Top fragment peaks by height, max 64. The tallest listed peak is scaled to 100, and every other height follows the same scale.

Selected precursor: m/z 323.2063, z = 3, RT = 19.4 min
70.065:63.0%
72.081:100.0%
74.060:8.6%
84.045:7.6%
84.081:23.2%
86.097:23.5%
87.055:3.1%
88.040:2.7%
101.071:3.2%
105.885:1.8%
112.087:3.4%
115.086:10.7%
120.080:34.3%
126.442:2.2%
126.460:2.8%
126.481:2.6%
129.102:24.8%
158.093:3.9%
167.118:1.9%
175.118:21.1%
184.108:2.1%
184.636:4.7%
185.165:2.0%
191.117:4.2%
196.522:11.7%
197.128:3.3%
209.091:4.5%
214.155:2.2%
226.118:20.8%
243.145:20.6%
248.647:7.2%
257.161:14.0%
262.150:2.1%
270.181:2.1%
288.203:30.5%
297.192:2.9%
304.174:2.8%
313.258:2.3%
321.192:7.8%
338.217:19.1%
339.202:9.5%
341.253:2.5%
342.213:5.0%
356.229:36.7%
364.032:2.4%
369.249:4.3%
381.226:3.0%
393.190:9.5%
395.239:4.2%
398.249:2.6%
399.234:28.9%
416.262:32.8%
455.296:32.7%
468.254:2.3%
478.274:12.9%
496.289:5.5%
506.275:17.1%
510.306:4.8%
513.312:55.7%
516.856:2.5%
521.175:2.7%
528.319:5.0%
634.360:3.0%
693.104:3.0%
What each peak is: imm(V) = 72.08 | imm(P) = 70.07 | y4 = 513.31 | b3 = 356.23 | y3 = 416.26 | b4 = 455.30 | y2 = 288.20 | y3-NH3 = 399.23 | imm(L/I) = 86.10 | imm(K-NH3) = 84.08 | y1 = 175.12 | b2-NH3 = 226.12 | b2 = 243.15 | b3-H2O = 338.22 | y4++ = 257.16 | b3-NH3 = 339.20 | imm(Q-NH3) = 84.05 | y4-NH3++ = 248.65 | y4-NH3 = 496.29 | y1-NH3 = 158.09 | imm(R-NH3) = 112.09 | int VP = 197.13 | imm(Q) = 101.07 | a1 = 87.06 | y3-H2O = 398.25 | int KLV = 341.25
Possible peptides:
1. NKLVPQLR: 99%
Mods: none
Formula: C43H78N14O11
Precursor neutral mass: 966.597 Da
Residues whose order the peaks leave open: N1-K2

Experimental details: Material from Sordaria macrospora was analysed. Conditions of this sample: strain: R19027 (wild type); genotype: wild type; genome: PRJNA391581; material: mycelium; time: 7 days; medium: BMM liquid medium; method: trypsin digestion, pH 8. Protease for the digest: trypsin.